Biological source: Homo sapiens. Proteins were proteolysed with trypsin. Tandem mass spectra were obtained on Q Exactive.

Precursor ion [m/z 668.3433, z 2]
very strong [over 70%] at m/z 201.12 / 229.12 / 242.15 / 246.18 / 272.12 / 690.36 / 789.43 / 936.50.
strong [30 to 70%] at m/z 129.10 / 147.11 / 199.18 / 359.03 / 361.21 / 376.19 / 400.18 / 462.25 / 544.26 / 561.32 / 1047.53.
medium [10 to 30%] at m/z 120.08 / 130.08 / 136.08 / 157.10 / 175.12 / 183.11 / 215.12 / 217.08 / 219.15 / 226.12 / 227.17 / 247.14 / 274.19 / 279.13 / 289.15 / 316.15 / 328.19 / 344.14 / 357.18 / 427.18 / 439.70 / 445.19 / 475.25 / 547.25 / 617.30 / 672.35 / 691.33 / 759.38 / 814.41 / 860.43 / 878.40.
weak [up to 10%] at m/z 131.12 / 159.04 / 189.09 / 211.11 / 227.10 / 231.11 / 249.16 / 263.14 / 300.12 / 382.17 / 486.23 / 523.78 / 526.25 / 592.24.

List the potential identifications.
(+43.01)-DLQFVEVTDVK - 90%

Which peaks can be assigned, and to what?
- y(1)+, 147.11
- y(2)+, 246.18
- y(3)+, 361.21
- y(4)+, 462.25
- y(5)+, 561.32
- y(6)+, 690.36
- y(7)+, 789.43
- y(8)+, 936.50
- b(1)+, 159.04
- b(2)+, 272.12
- b(3)+, 400.18
- b(4)+, 547.25
- y(1)-H2O+, 129.10
- y(1)-NH3+, 130.08
- y(6)-H2O+, 672.35
- y(9)-NH3+, 1047.53
- y(9)-H2O++, 523.78
- b(3)-H2O+, 382.17
- int. VT-H2O, 183.11
- int. TD-CO, 189.09
- int. VT, 201.12
- int. VE-H2O, 211.11
- int. TD, 217.08
- int. FV-CO, 219.15
- int. VE, 229.12
- int. LQ, 242.15
- int. FV, 247.14
- int. VTD, 316.15
- int. VEV, 328.19
- int. FVE, 376.19
- int. EVTD, 445.19
- int. FVEV, 475.25
- immonium F, 120.08

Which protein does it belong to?
Fibronectin (FN1, P02751), residues 912 to 922.